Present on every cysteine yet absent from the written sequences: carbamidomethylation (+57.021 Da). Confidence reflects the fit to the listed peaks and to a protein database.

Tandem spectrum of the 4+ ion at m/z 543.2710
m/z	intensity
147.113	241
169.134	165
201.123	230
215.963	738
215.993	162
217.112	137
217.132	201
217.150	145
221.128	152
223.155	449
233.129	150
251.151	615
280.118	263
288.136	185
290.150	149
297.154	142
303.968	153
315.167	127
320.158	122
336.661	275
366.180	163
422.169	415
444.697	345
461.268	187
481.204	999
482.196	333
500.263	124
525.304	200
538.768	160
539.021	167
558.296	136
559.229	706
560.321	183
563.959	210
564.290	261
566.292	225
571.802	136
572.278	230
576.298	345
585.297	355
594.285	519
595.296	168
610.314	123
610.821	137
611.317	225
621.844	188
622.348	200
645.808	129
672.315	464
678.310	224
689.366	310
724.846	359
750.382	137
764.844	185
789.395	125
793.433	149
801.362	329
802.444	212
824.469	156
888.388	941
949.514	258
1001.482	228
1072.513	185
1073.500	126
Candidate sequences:
1) HLDDLKGTFAALSELHCDK (prob. 0.99)
PTMs: only the fixed ones
Theoretical neutral mass: 2169.0525 Da
Precursor error: +1.1 ppm
Matched intensity: 61%
Cleavages seen: 15 of 18
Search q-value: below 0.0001
Order not fixed by the main ion series: H1-L2, G7-T8, C17-D18
What each peak is:
147.113 → y1
201.123 → int. LS
223.155 → a2
251.151 → b2
280.118 → y4^2
290.150 → int. FAA
320.158 → int. TFA
336.661 → y5^2
366.180 → b3
422.169 → y3
444.697 → y7^2
481.204 → b4
500.263 → b14^3
538.768 → prec-H2O^4
539.021 → prec-NH3^4
559.229 → y4
563.959 → y15^3
564.290 → y15^3 13C
566.292 → a5
572.278 → y10^2
576.298 → b11-H2O^2
585.297 → b11^2
594.285 → b5
645.808 → y11^2
672.315 → y5
724.846 → y13^2
801.362 → y6
888.388 → y7
1001.482 → y8
1072.513 → y9

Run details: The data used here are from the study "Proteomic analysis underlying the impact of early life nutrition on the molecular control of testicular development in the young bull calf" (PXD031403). Source species: Bos taurus. Sample conditions: material: testes parenchyma. Peptides were produced with trypsin as the protease. How were the spectra acquired? On Q Exactive, using HCD.